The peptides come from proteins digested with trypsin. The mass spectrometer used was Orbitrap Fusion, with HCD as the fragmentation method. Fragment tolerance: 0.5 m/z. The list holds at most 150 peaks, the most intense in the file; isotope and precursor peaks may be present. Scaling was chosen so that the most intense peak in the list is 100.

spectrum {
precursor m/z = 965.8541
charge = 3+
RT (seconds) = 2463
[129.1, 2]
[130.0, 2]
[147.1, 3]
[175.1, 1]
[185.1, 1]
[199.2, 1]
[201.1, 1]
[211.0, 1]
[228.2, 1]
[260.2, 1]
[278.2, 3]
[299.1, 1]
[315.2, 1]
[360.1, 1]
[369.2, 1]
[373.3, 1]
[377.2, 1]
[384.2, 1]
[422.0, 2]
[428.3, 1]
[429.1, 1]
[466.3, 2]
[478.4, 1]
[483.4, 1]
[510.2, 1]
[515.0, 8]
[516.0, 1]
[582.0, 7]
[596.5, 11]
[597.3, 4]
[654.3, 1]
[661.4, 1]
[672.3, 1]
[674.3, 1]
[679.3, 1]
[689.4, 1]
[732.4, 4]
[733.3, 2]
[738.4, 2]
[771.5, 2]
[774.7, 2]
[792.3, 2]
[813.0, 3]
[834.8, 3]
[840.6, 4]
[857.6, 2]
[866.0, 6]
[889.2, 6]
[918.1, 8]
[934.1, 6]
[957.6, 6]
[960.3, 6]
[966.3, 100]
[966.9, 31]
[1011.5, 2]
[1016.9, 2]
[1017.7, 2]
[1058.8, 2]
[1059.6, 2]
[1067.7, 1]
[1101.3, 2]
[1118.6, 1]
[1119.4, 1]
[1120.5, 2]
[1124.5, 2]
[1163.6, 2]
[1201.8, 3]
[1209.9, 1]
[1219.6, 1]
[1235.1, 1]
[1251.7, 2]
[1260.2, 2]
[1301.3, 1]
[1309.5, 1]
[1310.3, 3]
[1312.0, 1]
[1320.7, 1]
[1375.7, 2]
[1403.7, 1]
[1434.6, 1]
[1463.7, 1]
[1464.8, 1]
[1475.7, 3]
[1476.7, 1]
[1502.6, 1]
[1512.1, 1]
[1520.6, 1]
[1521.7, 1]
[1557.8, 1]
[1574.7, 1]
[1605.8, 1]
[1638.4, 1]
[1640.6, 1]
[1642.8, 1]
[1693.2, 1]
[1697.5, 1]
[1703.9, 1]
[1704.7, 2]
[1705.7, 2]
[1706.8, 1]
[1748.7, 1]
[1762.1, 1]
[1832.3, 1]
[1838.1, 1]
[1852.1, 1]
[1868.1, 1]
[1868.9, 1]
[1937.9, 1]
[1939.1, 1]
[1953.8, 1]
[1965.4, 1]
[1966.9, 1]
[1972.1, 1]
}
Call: TTIVSVRRN[+0.9840]GHVVIAGDGQATLGNTVMK
Assignment confidence: fair
Observed mass: 2894.540 Da
Peak annotations:
ion	m/z
y(1)	147.1
y(2)	278.2
y(3)	377.2
y(4)	478.4
y(15)	1475.7
y(15) 2+	738.4
y(16)	1574.7
y(19)	1868.1
b(9) 2+	515.0
b(12) 2+	661.4
b(17) 2+	889.2
b(20) 2+	1016.9
b(21) 2+	1067.7
b(22) 2+	1124.5
b(24) 2+	1209.9
b(25) 2+	1260.2
b(25) 3+	840.6
y(1)-H2O	129.1
y(2)-H2O	260.2
y(3)-NH3	360.1
y(16)-NH3	1557.8
b(2)-H2O	185.1
b(9)-NH3	1011.5
b(13)-NH3	1403.7
b(21)-H2O 2+	1058.8
a(2)	175.1
y(15) M+1	1476.7
y(19) M+1	1868.9